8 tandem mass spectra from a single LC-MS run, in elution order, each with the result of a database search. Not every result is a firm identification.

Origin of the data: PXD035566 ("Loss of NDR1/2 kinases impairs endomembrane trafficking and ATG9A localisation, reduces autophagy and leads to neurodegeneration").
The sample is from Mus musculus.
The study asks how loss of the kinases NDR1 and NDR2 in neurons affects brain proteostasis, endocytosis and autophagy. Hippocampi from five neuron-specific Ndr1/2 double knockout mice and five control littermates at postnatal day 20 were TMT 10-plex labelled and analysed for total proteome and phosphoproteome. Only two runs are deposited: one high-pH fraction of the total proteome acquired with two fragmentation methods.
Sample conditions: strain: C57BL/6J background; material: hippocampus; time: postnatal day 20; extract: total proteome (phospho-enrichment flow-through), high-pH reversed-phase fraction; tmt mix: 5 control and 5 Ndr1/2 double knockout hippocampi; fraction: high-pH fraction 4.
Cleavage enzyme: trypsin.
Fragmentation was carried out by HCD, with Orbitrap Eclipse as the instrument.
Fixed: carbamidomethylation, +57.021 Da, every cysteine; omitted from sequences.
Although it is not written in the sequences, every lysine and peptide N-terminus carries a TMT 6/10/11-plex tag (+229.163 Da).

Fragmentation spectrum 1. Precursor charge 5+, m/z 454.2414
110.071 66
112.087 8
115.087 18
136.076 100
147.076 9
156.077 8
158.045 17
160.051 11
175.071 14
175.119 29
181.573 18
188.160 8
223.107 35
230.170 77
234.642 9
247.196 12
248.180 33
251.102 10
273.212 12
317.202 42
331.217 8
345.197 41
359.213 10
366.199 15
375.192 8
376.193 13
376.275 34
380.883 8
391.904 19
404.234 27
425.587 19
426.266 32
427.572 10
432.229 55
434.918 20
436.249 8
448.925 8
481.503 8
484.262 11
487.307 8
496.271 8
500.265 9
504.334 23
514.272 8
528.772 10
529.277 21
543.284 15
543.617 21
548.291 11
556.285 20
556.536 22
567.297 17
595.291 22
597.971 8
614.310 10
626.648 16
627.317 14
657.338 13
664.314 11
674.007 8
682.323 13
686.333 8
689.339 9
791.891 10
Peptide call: unknown
Precursor neutral mass: 2266.171 Da

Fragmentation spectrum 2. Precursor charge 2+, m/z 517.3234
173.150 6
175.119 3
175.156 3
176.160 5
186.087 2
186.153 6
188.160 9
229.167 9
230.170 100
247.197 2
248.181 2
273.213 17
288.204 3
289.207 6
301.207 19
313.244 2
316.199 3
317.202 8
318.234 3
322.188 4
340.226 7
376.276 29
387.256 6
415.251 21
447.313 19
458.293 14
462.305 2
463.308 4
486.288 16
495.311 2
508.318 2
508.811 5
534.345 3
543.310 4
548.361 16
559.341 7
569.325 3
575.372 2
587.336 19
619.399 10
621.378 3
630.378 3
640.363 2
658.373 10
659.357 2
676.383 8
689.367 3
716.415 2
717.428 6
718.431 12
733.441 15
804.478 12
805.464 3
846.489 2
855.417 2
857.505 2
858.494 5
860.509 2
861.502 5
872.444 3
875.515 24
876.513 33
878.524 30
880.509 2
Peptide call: unassigned
Precursor neutral mass: 1032.632 Da

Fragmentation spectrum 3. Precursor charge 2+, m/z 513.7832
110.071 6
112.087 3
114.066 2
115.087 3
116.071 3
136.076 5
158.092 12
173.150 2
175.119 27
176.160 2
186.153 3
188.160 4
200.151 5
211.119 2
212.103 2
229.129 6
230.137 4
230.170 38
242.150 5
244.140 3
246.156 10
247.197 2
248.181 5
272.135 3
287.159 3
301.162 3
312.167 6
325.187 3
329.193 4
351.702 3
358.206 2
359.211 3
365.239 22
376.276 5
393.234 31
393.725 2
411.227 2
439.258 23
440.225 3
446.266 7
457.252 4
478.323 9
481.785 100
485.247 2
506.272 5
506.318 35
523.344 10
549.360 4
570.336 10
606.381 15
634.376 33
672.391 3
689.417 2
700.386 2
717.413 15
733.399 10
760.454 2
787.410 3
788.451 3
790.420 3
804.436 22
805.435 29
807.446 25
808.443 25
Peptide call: no peptide assigned
Precursor neutral mass: 1025.552 Da

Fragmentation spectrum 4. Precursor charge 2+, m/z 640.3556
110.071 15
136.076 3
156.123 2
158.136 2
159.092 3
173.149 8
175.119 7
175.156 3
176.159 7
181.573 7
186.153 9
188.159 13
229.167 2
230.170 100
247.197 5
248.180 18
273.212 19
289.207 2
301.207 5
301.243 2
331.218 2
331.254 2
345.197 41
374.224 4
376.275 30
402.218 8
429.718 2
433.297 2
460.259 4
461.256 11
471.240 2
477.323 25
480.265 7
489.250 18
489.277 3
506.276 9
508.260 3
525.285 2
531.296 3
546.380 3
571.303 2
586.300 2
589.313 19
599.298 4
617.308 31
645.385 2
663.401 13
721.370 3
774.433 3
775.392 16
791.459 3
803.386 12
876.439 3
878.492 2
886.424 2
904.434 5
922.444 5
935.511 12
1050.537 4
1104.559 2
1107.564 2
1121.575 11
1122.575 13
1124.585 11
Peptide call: no confident match
Precursor neutral mass: 1278.697 Da

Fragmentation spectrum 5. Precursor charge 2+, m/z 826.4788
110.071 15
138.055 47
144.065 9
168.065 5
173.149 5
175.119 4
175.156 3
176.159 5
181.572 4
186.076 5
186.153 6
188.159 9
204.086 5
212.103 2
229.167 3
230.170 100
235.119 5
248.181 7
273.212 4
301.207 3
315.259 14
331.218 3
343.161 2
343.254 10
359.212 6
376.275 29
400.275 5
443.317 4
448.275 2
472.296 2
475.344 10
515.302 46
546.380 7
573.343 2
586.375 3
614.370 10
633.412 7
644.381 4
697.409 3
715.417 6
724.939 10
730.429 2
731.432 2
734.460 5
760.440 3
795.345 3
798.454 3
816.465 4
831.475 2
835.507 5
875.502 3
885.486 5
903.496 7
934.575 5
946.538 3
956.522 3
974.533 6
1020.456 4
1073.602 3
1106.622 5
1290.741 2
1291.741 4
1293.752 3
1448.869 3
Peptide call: unknown
Precursor neutral mass: 1650.943 Da

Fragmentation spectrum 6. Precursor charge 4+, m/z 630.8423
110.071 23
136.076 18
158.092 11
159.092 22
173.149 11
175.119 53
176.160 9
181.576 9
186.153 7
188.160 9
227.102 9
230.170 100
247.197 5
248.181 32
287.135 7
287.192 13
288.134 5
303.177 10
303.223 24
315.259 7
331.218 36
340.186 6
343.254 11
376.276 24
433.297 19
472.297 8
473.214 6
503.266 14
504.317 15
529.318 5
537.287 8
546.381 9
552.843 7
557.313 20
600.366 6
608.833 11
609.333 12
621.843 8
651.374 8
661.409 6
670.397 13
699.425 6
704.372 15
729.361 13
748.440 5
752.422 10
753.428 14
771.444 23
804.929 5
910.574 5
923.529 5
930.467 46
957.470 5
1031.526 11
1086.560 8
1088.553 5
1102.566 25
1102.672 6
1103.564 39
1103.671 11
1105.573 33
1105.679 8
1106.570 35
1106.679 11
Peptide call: none found
Precursor neutral mass: 2519.340 Da
A peptide near this m/z would explain some peaks: TPELTWER, 2+, precursor 630.84. Ions: y1 175.119, b3 557.313, b4 670.397, y5 704.372, b5 771.444, y7 930.467, b7 1086.560

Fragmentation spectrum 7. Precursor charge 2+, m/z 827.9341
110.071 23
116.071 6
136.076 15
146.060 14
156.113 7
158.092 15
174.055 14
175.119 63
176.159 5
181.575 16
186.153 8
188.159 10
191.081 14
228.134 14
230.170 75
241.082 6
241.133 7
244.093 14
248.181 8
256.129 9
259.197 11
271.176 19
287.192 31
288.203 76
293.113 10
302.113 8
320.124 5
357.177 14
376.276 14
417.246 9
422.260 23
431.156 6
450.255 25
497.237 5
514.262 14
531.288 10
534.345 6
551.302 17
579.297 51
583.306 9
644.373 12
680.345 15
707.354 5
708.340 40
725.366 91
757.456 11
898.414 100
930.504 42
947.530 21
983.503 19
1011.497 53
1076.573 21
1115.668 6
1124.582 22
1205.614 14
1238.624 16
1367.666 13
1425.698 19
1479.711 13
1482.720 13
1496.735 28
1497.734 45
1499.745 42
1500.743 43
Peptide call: none found
Precursor neutral mass: 1653.854 Da

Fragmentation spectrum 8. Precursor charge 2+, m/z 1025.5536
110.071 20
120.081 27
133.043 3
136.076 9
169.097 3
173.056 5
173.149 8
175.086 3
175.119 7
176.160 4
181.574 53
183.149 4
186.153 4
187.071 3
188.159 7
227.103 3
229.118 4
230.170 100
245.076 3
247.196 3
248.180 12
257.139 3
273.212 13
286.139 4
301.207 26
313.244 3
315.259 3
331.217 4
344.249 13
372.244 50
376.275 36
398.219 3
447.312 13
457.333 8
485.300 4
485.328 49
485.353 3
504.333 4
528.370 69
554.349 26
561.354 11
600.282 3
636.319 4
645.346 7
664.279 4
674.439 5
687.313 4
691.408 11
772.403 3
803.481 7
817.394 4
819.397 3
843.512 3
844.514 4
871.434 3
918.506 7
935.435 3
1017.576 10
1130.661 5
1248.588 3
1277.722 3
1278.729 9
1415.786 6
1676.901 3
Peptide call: unassigned
Precursor neutral mass: 2049.093 Da